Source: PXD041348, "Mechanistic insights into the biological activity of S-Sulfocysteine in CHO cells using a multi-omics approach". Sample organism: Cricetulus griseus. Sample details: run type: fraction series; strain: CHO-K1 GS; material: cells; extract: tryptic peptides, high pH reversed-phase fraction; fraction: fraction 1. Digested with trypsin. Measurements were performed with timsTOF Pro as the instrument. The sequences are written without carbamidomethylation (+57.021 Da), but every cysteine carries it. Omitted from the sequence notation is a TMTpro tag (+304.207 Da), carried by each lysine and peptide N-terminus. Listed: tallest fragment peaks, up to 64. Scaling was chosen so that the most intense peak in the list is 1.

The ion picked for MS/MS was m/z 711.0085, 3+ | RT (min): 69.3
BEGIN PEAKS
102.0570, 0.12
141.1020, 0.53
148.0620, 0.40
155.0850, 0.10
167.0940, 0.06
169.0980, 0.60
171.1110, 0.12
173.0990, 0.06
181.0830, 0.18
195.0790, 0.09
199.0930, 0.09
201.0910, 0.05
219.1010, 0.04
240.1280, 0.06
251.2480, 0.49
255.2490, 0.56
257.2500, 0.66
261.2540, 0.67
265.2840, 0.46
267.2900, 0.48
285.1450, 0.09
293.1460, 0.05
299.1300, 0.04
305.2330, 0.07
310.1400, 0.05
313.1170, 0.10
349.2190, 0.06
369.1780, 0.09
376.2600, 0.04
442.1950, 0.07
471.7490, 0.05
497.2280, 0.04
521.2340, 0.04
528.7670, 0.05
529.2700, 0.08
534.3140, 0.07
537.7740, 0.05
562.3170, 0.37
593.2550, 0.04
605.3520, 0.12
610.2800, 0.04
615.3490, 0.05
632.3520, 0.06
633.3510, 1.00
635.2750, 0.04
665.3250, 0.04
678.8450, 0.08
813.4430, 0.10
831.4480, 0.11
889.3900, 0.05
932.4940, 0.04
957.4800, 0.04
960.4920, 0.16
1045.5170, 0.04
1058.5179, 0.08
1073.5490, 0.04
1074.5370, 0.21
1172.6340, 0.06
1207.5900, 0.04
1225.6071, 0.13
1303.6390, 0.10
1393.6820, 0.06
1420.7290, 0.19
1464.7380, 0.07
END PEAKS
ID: AGEAPTENPAPAAEQSSAE (90%)
Modified residues: only the fixed ones | Chemical formula: C82[13C]7H140N22[15N]2O36 | Calculated mass: 2130.0038 Da | Error: -0.0 ppm | Explained intensity: 31% | Bonds covered: 8 of 18
Fragment assignments:
148.0620: y1
219.1010: y2
889.3900: y9
562.3170: b3
633.3510: b4
831.4480: b6
960.4920: b7
1074.5370: b8
201.0910: y2-H2O
615.3490: b4-H2O
813.4430: b6-H2O
1225.6071: b10-NH3
1393.6820: b12-NH3
1464.7380: b13-NH3
534.3140: a3
932.4940: a7
369.1780: int PAAE
442.1950: int PTEN
610.2800: int PTENPA